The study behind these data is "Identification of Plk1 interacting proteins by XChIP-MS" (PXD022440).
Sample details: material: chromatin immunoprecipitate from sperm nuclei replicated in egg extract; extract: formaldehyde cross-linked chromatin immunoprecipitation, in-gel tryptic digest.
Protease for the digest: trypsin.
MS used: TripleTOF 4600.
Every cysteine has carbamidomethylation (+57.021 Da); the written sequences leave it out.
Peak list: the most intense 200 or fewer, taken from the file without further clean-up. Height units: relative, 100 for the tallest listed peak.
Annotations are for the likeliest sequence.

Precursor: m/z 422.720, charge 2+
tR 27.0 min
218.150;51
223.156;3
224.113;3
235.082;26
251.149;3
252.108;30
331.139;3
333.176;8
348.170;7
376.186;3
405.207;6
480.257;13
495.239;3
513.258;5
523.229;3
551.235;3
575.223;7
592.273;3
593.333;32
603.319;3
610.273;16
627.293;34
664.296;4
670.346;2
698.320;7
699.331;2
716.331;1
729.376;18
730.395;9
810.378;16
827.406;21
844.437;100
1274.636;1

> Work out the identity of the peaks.
218.15 [y2]; 333.18 [y3]; 593.33 [y5]; 730.40 [y6]; 252.11 [b2]; 627.29 [b5]; 698.32 [b6]; 235.08 [b2-17]; 348.17 [b3-17]; 495.24 [b4-17]; 610.27 [b5-17]; 224.11 [a2]; 844.44 [p]; 223.16 [int. HL-28]; 251.15 [int. HL]; 376.19 [int. LFD]

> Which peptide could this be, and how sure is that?
NHLFDAK, almost certain

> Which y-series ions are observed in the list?
y2, y3, y5 and y6.

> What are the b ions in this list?
b2, b5 and b6.